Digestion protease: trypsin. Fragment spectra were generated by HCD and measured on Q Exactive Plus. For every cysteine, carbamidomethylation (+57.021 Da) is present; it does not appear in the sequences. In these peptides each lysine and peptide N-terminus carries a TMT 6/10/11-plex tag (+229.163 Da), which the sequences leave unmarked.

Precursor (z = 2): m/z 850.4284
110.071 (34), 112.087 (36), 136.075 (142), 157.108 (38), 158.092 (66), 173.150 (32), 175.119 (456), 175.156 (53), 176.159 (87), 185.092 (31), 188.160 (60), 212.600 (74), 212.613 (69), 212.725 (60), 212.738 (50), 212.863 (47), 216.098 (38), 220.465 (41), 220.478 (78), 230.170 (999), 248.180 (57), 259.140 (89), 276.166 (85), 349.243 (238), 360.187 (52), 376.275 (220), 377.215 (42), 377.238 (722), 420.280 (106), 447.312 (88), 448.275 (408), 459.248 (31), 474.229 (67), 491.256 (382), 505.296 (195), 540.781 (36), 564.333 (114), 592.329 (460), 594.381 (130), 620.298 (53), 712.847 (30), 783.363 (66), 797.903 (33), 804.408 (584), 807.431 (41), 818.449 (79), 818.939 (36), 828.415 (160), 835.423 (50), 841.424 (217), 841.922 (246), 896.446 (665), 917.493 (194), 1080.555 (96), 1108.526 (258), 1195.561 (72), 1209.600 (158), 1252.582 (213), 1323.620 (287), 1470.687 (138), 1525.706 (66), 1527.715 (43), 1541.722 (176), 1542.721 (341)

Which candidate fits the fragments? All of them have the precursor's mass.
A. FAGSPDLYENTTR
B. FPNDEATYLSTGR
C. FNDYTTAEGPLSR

A, peptide FAGSPDLYENTTR. The number of matched b and y ions is 18 for A, 3 for B and 3 for C.

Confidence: 99%
Peak labels: {"imm. R-NH3": 112.087, "imm. Y": 136.075, "y(1)-H2O": 157.108, "y(1)-NH3": 158.092, "y(1)": 175.119, "int(SP)": 185.092, "int(NT)": 216.098, "intact tag": 230.170, "y(2)-NH3": 259.140, "y(2)": 276.166, "a(1)": 349.243, "y(3)-NH3": 360.187, "y(3)": 377.215, "b(1)": 377.238, "a(2)": 420.280, "b(2)": 448.275, "y(4)-NH3": 474.229, "y(4)": 491.256, "b(3)": 505.296, "a(4)": 564.333, "b(4)": 592.329, "y(5)": 620.298, "y(6)": 783.363, "b(6)": 804.408, "precursor-H2O^2+": 841.424, "precursor-NH3^2+": 841.922, "y(7)": 896.446, "b(7)": 917.493, "b(8)": 1080.555, "y(9)": 1108.526, "y(10)": 1195.561, "b(9)": 1209.600, "y(11)": 1252.582}